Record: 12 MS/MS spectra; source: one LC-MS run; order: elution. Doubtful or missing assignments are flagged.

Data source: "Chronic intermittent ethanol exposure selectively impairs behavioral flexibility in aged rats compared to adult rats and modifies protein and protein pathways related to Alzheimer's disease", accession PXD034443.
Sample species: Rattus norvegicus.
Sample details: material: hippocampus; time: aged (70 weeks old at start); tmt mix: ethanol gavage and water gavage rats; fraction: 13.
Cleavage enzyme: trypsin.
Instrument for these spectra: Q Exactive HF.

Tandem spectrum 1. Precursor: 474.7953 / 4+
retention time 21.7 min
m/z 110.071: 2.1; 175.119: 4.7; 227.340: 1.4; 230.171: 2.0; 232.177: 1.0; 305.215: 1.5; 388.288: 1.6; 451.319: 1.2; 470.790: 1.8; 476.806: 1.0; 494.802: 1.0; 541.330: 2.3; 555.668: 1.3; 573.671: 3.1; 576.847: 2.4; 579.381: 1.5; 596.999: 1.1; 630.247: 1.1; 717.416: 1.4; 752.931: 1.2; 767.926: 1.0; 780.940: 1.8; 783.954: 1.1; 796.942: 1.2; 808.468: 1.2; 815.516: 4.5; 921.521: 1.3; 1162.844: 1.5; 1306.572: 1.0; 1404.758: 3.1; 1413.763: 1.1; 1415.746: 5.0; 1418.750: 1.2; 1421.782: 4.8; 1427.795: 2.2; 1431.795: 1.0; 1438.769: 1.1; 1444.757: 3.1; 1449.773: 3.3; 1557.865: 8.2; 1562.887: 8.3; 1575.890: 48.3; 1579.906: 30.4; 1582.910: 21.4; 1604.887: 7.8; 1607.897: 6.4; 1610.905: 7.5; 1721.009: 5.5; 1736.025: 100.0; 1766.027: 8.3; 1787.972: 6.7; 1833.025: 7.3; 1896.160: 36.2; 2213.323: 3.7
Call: (+304.21)-SK(+304.21)QEAHK(+304.21)R
Reliability: leaning, 65%
Alternatives: none in contention
Precursor neutral mass: 1895.152 Da
Ions assigned:
1896.160 parent
175.119 y1
815.516 y4
576.847 b5^2
541.330 b4^2
110.071 immonium H
305.215 intact tag
476.806 b3^2

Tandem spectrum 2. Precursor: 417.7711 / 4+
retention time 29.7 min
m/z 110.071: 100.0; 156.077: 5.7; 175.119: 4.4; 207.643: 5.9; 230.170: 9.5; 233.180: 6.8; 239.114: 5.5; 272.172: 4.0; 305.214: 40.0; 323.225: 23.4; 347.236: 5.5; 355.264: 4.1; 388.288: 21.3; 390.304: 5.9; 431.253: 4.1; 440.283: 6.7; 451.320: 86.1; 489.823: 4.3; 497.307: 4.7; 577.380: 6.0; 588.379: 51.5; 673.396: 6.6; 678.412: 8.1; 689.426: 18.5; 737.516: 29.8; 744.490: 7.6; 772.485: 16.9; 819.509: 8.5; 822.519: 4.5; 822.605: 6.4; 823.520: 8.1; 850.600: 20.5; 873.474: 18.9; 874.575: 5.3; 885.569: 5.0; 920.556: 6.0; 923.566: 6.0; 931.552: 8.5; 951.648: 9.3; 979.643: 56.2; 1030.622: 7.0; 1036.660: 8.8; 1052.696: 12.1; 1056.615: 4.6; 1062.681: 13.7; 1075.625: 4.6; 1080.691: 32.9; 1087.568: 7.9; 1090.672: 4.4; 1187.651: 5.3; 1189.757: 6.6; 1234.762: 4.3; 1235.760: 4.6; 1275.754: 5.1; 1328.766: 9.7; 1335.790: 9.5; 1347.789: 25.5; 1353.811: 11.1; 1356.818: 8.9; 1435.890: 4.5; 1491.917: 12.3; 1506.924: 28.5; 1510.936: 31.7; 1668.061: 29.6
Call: no peptide assigned
Precursor neutral mass: 1667.055 Da

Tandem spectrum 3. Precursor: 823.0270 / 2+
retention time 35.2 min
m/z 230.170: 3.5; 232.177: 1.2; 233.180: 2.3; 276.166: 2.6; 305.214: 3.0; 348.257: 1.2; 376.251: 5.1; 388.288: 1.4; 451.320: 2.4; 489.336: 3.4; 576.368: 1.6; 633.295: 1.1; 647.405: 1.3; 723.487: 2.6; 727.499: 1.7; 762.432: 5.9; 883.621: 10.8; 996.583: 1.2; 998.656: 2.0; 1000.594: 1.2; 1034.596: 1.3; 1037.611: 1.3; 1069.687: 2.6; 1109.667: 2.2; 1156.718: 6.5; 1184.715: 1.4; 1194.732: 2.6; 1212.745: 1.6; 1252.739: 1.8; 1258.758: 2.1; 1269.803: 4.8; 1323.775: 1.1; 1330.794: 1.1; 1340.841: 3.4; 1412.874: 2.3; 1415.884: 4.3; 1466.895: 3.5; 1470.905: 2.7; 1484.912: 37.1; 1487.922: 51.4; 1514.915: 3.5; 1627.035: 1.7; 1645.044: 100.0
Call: (+304.21)-AISADK(+304.21)K(+304.21)
Reliability: fairly confident, 95%
Alternatives: none in contention
Modified residues: a TMTpro tag on the N-terminus, a TMTpro tag on K6 and a TMTpro tag on K7 | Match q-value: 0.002 | Protein's organism: Rattus norvegicus | Precursor neutral mass: 1644.039 Da
Ions assigned:
1645.044 parent
883.621 y2
1156.718 y5
762.432 b5
376.251 b1
1269.803 y6
489.336 b2
305.214 intact tag
1069.687 y4
1194.732 b6
451.320 y1
998.656 y3
576.368 b3
647.405 b4
348.257 a1

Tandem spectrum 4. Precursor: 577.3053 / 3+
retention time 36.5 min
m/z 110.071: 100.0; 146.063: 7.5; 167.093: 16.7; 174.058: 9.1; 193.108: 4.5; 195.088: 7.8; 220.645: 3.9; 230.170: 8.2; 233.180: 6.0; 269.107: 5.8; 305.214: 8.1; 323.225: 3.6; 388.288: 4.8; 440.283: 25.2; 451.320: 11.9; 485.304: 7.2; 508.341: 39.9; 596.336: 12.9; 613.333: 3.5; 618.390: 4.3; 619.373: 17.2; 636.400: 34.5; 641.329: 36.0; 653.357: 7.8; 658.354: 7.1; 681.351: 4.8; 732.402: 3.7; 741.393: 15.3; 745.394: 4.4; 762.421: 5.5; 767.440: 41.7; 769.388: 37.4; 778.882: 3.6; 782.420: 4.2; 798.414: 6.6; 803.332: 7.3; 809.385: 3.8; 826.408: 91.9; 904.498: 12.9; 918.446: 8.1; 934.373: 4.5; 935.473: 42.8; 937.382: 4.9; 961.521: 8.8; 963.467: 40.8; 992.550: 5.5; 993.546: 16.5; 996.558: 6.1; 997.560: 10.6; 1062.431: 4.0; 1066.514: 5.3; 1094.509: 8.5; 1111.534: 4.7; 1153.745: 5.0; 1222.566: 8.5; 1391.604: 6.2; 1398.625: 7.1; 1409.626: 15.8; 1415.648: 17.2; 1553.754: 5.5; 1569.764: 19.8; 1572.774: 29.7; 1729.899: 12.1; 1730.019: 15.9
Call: unidentified
Precursor neutral mass: 1728.894 Da

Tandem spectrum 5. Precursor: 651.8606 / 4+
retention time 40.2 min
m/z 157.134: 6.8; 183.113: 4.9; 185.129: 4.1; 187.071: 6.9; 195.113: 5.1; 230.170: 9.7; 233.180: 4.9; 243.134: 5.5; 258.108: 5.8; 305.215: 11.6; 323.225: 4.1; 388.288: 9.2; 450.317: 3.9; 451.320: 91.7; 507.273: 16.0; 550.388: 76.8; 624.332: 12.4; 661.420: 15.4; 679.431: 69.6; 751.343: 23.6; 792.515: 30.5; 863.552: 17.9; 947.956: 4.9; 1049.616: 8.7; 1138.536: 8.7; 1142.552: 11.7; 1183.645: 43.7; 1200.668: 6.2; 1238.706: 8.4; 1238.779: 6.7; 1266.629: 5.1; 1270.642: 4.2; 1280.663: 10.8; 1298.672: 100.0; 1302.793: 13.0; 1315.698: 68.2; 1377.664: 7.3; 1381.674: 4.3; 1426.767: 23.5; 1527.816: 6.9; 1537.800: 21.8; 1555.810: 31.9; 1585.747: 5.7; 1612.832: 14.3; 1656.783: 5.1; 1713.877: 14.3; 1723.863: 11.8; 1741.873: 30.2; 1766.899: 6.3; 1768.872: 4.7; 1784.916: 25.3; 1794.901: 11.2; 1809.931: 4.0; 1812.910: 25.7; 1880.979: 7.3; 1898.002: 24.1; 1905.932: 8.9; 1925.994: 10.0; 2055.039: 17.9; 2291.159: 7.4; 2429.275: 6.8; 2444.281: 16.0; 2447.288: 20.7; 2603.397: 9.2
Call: (+304.21)-SNPLYTDM(+15.99)RLTELAEVK(+304.21)
Reliability: leaning, 65%
Alternatives: (+304.21)-SNPLYTDM(+15.99)RLTEALEVK(+304.21) - doubtful, 10%
Precursor neutral mass: 2603.413 Da
Ions assigned, assuming the first:
451.320 y1
550.388 y2
679.431 y3
1741.873 b12
1898.002 a14
2055.039 b15
863.552 y5
661.420 y3-H2O
1612.832 b11
1713.877 a12
1723.863 b12-H2O
305.215 intact tag
1925.994 b14
1381.674 b9-NH3

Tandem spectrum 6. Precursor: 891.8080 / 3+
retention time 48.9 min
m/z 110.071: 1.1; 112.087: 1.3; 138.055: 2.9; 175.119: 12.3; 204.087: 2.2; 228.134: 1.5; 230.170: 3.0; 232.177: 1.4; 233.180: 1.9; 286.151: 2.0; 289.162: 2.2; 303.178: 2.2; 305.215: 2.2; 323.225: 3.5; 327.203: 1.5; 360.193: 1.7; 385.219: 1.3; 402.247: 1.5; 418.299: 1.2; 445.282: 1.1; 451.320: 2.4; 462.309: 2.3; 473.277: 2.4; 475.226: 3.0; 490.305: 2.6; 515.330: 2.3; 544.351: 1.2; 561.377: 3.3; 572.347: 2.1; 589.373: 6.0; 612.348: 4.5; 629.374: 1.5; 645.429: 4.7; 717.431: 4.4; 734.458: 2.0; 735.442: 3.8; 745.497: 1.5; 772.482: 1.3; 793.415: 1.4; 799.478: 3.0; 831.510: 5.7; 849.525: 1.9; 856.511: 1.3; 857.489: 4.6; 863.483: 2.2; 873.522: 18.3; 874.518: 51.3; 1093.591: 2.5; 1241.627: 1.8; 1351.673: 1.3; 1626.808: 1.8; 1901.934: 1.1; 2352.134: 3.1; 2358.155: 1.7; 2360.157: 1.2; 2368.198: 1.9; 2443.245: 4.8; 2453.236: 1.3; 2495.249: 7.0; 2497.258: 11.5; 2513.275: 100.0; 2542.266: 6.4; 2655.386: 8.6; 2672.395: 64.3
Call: not identified
Precursor neutral mass: 2672.402 Da

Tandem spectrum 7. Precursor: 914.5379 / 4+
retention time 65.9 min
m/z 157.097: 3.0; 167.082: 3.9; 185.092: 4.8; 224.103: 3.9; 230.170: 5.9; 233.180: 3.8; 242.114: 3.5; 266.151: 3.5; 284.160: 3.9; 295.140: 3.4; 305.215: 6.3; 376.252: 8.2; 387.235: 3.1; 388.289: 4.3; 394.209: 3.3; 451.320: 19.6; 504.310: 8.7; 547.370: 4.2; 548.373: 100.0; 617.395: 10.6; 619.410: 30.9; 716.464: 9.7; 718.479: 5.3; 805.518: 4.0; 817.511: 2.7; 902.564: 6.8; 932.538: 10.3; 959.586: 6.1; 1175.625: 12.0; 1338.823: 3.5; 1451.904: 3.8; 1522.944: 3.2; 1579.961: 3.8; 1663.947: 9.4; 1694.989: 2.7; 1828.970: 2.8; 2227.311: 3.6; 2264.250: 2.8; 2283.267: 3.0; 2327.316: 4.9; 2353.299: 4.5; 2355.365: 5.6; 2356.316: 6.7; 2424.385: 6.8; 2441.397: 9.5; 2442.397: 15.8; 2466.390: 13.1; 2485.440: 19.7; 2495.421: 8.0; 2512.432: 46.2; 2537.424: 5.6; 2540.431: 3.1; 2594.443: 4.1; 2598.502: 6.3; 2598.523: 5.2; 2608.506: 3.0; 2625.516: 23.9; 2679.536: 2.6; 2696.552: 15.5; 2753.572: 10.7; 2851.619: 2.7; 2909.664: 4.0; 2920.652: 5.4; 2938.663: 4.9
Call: unidentified
Precursor neutral mass: 3654.122 Da

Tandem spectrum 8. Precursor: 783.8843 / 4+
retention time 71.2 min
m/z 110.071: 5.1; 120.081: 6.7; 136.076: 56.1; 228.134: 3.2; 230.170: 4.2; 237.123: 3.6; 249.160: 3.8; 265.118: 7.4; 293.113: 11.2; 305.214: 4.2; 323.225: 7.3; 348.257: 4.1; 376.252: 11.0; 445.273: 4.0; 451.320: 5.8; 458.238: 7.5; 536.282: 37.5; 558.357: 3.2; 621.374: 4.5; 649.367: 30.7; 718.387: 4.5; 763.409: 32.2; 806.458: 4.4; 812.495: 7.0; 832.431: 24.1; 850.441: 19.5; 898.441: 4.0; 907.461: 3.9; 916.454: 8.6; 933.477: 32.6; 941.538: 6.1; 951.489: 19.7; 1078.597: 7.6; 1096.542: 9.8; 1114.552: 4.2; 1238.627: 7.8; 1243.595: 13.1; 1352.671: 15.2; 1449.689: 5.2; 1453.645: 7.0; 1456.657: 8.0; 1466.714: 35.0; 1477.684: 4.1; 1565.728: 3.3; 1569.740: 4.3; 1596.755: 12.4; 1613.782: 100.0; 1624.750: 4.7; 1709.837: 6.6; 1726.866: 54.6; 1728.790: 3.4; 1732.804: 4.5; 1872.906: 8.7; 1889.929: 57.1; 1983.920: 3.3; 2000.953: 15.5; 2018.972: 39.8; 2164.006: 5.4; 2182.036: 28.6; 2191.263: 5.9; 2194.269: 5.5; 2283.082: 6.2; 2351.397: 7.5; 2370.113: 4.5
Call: no peptide assigned
Precursor neutral mass: 3131.508 Da

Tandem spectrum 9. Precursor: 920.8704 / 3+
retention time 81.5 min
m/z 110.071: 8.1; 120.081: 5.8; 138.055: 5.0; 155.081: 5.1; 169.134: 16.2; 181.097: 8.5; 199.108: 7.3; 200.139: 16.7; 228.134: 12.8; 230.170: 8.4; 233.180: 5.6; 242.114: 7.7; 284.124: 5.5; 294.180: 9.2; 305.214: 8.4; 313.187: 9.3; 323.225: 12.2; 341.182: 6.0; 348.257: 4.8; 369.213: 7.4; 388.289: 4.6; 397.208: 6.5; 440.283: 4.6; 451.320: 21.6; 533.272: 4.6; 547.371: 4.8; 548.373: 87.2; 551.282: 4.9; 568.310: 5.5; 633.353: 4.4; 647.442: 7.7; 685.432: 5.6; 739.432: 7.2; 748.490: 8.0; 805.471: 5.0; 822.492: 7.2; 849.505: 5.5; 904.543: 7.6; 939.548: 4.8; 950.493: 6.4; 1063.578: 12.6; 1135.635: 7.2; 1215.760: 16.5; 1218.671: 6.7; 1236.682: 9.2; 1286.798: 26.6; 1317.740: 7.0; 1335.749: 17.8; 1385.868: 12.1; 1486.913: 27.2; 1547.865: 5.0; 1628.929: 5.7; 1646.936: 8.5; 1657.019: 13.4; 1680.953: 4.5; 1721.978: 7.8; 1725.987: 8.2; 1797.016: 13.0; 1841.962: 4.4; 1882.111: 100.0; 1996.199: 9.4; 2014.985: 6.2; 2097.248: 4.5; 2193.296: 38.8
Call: unknown
Precursor neutral mass: 2759.589 Da

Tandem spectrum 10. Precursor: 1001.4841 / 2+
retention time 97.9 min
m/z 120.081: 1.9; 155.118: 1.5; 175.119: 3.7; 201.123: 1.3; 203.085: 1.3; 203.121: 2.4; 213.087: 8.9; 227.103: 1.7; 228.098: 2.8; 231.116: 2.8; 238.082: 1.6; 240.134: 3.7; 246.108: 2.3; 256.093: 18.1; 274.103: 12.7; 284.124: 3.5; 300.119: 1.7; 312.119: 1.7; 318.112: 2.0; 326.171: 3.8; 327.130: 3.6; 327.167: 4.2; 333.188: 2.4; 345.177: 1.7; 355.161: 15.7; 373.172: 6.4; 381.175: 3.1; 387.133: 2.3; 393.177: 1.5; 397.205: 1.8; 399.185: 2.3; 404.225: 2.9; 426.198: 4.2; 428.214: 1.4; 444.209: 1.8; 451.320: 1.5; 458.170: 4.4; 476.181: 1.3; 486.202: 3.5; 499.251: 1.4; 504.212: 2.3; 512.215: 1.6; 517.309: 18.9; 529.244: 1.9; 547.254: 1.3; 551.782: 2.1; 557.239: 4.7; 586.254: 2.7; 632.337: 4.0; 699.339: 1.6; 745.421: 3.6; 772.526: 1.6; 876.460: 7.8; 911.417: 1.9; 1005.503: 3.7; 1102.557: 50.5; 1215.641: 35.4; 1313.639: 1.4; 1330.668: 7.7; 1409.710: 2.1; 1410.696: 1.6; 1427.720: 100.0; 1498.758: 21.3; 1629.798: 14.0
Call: unknown
Precursor neutral mass: 2000.954 Da

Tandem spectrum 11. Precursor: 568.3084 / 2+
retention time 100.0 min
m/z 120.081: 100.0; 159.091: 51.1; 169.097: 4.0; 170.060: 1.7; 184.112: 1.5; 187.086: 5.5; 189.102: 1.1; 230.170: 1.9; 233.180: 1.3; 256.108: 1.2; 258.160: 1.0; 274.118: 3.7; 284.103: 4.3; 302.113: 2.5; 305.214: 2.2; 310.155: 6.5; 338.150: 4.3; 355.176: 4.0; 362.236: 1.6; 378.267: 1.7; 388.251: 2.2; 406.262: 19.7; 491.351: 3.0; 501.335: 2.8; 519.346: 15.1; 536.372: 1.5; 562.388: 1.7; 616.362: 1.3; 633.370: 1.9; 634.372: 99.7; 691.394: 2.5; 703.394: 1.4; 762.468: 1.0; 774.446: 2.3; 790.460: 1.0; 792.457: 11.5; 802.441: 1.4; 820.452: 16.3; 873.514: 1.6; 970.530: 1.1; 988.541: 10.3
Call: unassigned
Precursor neutral mass: 1134.602 Da

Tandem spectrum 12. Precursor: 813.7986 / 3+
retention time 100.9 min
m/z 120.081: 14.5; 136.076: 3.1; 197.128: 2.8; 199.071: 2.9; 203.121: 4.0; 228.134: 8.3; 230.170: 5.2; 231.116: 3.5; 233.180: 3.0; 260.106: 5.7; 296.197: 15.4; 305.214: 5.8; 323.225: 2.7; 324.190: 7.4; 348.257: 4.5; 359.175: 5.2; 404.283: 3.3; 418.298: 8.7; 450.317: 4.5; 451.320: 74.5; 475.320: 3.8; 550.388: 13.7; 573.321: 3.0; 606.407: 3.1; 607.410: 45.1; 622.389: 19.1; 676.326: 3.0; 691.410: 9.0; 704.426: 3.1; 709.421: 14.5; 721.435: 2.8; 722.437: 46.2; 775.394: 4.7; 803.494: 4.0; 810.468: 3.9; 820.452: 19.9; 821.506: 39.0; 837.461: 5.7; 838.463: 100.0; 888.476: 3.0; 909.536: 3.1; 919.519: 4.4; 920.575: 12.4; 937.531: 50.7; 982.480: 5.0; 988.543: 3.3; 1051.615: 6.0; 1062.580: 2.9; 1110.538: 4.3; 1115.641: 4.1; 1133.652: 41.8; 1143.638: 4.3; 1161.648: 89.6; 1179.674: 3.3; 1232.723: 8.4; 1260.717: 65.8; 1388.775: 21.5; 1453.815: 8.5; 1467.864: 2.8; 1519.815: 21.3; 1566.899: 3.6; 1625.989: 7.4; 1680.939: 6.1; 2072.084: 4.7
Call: no confident match
Precursor neutral mass: 2438.374 Da